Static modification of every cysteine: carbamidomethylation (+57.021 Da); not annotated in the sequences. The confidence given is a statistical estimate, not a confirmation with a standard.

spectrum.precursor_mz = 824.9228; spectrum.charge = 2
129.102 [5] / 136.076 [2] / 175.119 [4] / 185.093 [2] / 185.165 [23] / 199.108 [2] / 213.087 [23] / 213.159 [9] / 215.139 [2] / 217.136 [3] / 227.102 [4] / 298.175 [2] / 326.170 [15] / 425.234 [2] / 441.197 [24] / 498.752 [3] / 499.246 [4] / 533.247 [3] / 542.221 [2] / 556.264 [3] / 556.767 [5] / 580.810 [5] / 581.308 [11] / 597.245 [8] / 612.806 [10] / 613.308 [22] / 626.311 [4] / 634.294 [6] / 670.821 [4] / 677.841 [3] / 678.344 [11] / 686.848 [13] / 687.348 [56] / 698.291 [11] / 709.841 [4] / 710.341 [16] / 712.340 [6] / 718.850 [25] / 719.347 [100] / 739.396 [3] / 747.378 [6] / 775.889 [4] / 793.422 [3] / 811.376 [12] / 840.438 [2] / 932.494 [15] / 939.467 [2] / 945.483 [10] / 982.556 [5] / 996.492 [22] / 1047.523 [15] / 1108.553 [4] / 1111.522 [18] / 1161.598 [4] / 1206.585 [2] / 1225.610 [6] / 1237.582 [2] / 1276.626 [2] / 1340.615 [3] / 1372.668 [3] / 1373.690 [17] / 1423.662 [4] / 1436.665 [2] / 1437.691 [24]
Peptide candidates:
  VIPDLN[+0.9840]GKLTGMSM[+15.9949]R (50%)
  VIPDLN[+0.9840]GKLTGM[+15.9949]SMR (45%)
Positional isomers that this scan does not fully resolve.
Organism: Sordaria macrospora
Neutral mass: 1647.831 Da
Ions assigned (first sequence): 175.119 (y1), 185.165 (a2), 213.159 (b2), 326.170 (int IPD), 425.234 (b4), 441.197 (int PDLN[+0.9840]), 498.752 (y9++), 533.247 (y5-CH4SO), 556.264 (y10++), 580.810 (y11-CH4SO++), 597.245 (y5), 612.806 (y11++), 626.311 (int PDLN[+0.9840]GK), 634.294 (y6-CH4SO), 686.848 (y13-CH4SO++), 698.291 (y6), 709.841 (y13-H2O++), 710.341 (y13-NH3++), 718.850 (y13++), 747.378 (y7-CH4SO), 811.376 (y7), 932.494 (y9-CH4SO), 939.467 (y8), 996.492 (y9), 1047.523 (y10-CH4SO), 1111.522 (y10), 1206.585 (y11-H2O), 1436.665 (y13)

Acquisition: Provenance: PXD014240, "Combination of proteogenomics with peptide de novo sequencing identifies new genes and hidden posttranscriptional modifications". The sample comes from Sordaria macrospora. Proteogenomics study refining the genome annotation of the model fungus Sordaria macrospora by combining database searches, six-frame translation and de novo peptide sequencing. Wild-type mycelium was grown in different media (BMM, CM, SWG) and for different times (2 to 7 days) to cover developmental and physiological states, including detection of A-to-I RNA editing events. Mycelium ground in liquid nitrogen, buffer extraction, ethanol precipitation, trypsin or GluC digestion; fractionated peptides on Ultimate 3000 nanoLC with Q Exactive HF, or unfractionated on Orbitrap Fusion Lumos for label-free quantification and PRM; PEAKS searches. Proteins were proteolysed with trypsin.